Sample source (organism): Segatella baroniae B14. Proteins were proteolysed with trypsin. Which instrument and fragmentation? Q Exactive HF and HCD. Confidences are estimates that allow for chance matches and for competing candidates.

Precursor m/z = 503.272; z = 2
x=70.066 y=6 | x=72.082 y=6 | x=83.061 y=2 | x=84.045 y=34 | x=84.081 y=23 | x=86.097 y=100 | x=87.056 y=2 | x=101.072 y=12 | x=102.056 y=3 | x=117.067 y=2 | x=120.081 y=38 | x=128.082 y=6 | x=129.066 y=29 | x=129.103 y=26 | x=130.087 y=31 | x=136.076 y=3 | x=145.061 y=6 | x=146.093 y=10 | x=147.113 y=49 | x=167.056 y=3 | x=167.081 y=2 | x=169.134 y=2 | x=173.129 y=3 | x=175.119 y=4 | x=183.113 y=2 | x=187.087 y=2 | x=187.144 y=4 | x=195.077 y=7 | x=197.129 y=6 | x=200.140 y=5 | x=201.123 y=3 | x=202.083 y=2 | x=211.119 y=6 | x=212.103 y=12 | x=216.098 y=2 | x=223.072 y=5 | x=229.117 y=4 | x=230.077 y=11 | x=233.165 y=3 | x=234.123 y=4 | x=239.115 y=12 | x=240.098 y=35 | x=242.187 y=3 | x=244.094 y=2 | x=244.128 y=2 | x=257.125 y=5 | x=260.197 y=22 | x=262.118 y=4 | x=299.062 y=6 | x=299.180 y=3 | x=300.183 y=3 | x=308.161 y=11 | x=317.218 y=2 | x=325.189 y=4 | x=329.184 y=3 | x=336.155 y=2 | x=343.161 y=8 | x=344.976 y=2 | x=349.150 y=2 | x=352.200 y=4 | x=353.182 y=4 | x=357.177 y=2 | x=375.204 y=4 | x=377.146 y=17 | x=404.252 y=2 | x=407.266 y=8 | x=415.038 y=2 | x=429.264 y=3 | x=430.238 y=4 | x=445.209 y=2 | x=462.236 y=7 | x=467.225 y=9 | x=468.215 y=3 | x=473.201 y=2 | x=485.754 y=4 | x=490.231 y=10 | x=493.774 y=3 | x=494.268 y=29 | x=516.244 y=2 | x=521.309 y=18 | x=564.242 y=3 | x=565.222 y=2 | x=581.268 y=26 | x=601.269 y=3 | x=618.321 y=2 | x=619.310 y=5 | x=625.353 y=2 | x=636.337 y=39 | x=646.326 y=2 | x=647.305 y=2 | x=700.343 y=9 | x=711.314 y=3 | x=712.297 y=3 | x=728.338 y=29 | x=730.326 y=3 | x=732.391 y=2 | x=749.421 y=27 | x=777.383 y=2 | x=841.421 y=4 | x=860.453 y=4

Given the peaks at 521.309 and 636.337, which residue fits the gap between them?
It works out to 115.028, which fits aspartate (D) (residue mass 115.027).

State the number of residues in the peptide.
Residues: 8.

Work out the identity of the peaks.
y1 +K	147.113
y2 +I	260.197
y3 +F	407.266
y4 +N	521.309
y5 +D	636.337
y6 +I	749.421
b2 +QQ	257.125
y1-H2O	129.103
y1-NH3	130.087
y2-H2O	242.187
y5-H2O	618.321
y5-NH3	619.310
y6-NH3	732.391
y7-NH3	860.453
y7-H2O 2+	430.238
b2-H2O	239.115
b2-NH3	240.098
b3-H2O	352.200
b3-NH3	353.182
b4-H2O	467.225
b4-NH3	468.215
b5-H2O	581.268
b6-H2O	728.338
b7-H2O	841.421
a1	101.072
precursor-H2O 2+	494.268
internal ID-CO	201.123
internal DN-CO	202.083
internal ID	229.117
internal DN	230.077
internal NF-CO	234.123
internal NF	262.118
internal IDN	343.161
internal QID	357.177
internal NFI	375.204
internal DNF	377.146
internal IDNF	490.231
imm. Q-NH3	84.045
imm. K-NH3	84.081
imm. L/I	86.097
imm. N	87.056
imm. F	120.081

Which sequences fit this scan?
QQIDNFIK, 99%

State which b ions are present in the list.
b2.